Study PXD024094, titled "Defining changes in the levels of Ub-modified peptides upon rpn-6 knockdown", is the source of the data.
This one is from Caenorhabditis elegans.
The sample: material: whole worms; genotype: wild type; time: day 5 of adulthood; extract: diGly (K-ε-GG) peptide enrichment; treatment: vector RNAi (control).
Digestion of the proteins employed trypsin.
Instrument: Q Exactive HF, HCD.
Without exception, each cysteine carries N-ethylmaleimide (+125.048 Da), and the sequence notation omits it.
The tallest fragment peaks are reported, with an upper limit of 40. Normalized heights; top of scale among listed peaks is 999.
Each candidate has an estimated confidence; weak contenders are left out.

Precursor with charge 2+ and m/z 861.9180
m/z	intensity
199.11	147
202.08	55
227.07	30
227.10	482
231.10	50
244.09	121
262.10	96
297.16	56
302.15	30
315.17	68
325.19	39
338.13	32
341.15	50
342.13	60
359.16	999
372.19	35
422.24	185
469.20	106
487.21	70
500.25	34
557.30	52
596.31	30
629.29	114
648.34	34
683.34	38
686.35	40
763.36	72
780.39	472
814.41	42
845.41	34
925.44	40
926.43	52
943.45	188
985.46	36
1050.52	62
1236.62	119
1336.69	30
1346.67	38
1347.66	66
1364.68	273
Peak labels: 359.16 [y(3)]; 227.10 [int EP]; 780.39 [y(7)]; 1364.68 [b(11)]; 943.45 [b(7)]; 422.24 [int PPVQ]; 199.11 [int EP-CO]; 244.09 [y(2)-H2O]; 1236.62 [b(10)]; 629.29 [int K(gg)EQE]; 469.20 [y(4)-H2O]; 262.10 [y(2)]; 763.36 [y(7)-NH3]; 487.21 [y(4)]; 315.17 [b(3)]; 1347.66 [b(11)-NH3]; 342.13 [y(3)-NH3]; 297.16 [b(3)-H2O]; 202.08 [b(2)]; 557.30 [b(4)]; 926.43 [b(7)-NH3]; 341.15 [y(3)-H2O]; 814.41 [b(6)]; 686.35 [b(5)]; 925.44 [b(7)-H2O]; 325.19 [int PVQ]; 1346.67 [b(11)-H2O]; 683.34 [y(6)]; 372.19 [int K(gg)E]; 500.25 [int K(gg)EQ]; 648.34 [int PPVQPE]; 1336.69 [a(11)]
Proposed sequence: NSIK(gg)EQEPPVQPEN (confidence 0.99)
Modifications: a diglycine remnant of ubiquitin on K4
Chemical formula: C72H115N21O28
Precursor mass error: -0.3 ppm
Explained intensity: 93%
Backbone bonds with an ion: 10 of 13
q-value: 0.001
Precursor neutral mass: 1721.821 Da
Residues whose order the peaks leave open: N1-S2, P9-V10, E13-N14